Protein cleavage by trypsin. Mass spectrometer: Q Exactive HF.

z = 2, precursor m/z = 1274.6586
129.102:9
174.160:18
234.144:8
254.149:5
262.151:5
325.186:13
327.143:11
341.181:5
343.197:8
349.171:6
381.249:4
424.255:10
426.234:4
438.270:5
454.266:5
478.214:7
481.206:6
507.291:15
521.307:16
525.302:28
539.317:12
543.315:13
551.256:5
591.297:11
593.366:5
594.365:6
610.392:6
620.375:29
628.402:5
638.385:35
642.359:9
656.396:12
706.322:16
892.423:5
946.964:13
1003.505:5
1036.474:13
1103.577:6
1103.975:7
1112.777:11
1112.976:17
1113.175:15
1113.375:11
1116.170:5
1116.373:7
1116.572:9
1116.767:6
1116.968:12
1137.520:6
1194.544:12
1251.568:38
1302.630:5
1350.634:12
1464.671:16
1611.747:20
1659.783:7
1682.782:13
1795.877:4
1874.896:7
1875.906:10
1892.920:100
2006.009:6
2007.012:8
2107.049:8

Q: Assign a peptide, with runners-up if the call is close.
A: {"ALGTVTLPLAFNVGGTGSSVDLEDSK": 0.99}

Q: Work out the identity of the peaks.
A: y1-H2O 129.102; y2 234.144; b4-H2O 325.186; b4 343.197; y3 349.171; b5-H2O 424.255; y4 478.214; b6-H2O 525.302; b6 543.315; y5 591.297; a7 628.402; b7-H2O 638.385; internal-PLAFNV 642.359; b7 656.396; y6 706.322; y8 892.423; y19 2+ 946.964; y20 2+ 1003.505; y10 1036.474; y11 1137.520; y12 1194.544; y13 1251.568; y14 1350.634; y15 1464.671; y16 1611.747; y17 1682.782; y18 1795.877; y19-H2O 1874.896; y19-NH3 1875.906; y19 1892.920; y20 2006.009; y20 isotope 2007.012; y21 2107.049